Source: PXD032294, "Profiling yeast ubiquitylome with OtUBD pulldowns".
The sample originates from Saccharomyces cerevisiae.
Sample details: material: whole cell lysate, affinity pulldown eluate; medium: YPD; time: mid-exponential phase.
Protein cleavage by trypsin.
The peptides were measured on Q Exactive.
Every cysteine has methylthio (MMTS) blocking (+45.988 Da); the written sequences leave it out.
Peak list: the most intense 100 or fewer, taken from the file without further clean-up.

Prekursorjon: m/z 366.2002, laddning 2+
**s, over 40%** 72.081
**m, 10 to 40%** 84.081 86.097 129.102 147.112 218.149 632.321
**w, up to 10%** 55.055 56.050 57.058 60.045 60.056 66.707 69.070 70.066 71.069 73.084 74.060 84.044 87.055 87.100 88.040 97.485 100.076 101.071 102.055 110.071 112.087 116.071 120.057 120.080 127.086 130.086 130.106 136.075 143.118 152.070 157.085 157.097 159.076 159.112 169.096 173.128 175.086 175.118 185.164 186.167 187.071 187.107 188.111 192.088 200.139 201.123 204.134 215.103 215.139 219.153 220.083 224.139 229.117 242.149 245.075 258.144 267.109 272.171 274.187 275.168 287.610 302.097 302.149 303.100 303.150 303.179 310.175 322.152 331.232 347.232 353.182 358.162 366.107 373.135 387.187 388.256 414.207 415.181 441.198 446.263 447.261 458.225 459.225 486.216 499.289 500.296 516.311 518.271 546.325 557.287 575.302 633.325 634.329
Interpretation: VGEDIAK (confidence 99%)
Chemical formula: C31H54N8O12
Mass error: -0.4 ppm
Explained intensity: 70%
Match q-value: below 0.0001
Stretches of unproven order: none
Labelled peaks: 72.081 V immonium | 73.084 V immonium isotope | 84.044 E-H2O immonium | 84.081 K-NH3 immonium | 86.097 L/I immonium | 87.100 L/I immonium isotope | 88.040 D immonium | 102.055 E immonium | 129.102 a2 | 130.086 y1-NH3 | 130.106 a2 isotope | 147.112 y1 | 157.097 b2 | 159.076 internal GE-CO | 187.071 internal GE | 200.139 y2-H2O | 201.123 y2-NH3 | 218.149 y2 | 219.153 y2 isotope | 229.117 internal DI | 245.075 internal ED | 258.144 a3 | 302.097 internal GED | 303.100 internal GED isotope | 331.232 y3 | 358.162 internal EDI | 415.181 internal GEDI | 446.263 y4 | 557.287 y5-H2O | 575.302 y5 | 632.321 y6 | 633.325 y6 isotope | 634.329 y6 2nd isotope